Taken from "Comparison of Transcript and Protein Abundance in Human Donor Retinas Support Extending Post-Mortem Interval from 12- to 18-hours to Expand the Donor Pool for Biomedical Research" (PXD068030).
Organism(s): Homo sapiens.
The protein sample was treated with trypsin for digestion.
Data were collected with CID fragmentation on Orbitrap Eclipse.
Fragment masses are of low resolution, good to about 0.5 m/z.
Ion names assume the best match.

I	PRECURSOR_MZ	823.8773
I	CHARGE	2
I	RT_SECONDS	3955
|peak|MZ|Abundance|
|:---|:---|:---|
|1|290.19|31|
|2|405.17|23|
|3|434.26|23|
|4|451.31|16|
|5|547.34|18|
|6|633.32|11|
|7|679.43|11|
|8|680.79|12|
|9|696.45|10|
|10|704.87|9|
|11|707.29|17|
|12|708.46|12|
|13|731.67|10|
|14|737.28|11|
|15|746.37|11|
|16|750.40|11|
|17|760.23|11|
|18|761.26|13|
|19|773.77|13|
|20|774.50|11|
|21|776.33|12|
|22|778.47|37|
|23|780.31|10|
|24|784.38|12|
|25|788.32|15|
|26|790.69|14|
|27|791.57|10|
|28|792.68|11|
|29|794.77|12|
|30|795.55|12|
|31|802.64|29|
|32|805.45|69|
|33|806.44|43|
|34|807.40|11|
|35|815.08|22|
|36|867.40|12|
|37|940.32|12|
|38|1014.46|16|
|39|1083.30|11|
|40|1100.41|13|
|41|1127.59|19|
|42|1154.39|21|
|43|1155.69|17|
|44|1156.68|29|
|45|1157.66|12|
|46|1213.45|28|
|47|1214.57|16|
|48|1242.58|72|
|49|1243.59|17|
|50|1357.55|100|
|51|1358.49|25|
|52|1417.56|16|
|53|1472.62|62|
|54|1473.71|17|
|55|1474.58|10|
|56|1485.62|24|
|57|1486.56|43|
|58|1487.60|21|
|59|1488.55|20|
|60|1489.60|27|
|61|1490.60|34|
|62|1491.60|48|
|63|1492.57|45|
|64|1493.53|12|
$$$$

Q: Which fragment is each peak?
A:
* 290.19 = y2
* 405.17 = y3
* 633.32 = y5
* 780.31 = y6
* 940.32 = y7
* 1100.41 = y8
* 1213.45 = y9
* 434.26 = b1
* 547.34 = b2
* 707.29 = b3
* 867.40 = b4
* 1014.46 = b5
* 1127.59 = b6
* 1242.58 = b7
* 1357.55 = b8
* 1472.62 = b9
* 679.43 = a3
* 815.08 = prec-H2O²⁺
* 1214.57 = y9+i
* 1243.59 = b7+i
* 1358.49 = b8+i
* 1473.71 = b9+i

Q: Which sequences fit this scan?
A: [TMTpro]-ELC[Carbamidomethyl]C[Carbamidomethyl]FLDDDR, confident